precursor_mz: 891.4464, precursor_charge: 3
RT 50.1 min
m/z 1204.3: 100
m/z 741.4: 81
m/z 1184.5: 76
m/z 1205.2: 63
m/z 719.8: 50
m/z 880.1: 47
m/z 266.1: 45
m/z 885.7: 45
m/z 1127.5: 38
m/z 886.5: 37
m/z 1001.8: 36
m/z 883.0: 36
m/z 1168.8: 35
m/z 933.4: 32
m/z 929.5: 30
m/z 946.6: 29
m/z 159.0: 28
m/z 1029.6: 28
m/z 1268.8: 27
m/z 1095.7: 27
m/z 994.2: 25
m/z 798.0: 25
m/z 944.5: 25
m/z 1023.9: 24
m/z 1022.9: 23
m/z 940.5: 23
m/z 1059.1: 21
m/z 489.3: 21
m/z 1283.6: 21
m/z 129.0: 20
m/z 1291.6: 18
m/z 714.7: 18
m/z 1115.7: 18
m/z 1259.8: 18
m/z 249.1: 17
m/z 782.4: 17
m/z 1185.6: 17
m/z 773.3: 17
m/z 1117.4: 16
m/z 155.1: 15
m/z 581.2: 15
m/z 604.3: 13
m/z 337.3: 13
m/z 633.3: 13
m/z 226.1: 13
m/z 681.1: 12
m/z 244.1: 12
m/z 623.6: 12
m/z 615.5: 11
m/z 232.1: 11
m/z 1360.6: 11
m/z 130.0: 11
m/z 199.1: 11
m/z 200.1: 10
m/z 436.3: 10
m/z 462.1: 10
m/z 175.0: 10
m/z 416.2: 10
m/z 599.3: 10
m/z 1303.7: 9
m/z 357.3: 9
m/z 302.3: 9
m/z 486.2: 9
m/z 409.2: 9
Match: HQAFMAELAANKDWLDKVDKEGR
Certainty: confident, 98%
Other possibilities: -
Modified residues: none
Chemical formula: C117H182N34O36S
Monoisotopic mass: 2671.3177 Da
Intensity explained: 39%
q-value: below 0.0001
Protein: Spectrin beta chain (Sptbn2, Q68FG2)
Residues: 1319-1341
Protein's organism: Mus musculus
Neutral mass: 2671.317 Da
Assigned peaks:
- 159.0: Imm-W
- 175.0: y1
- 232.1: y2
- 249.1: b2-NH3
- 266.1: b2
- 337.3: b3
- 416.2: y7++
- 489.3: y4
- 604.3: y5
- 623.6: y10++
- 681.1: y11++
- 714.7: b13++
- 885.7: prec-H2O+++
- 929.5: y16++
- 946.6: y8
- 994.2: y17++
- 1029.6: y18++
- 1168.8: y20++
- 1184.5: b11
- 1185.6: b11 M+1
- 1204.3: y21++
- 1360.6: y11

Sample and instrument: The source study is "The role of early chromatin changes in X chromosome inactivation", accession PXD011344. Organism of origin: Mus musculus. Recorded for this sample: strain: TX1072 female embryonic stem cell line or derived clone; material: embryonic stem cell nuclear extract; extract: anti-FLAG immunoprecipitation, on-bead digest. The protease used was trypsin. Acquisition details: instrument Orbitrap Fusion, fragmentation HCD. MS2 resolution: low (0.5 m/z tolerance).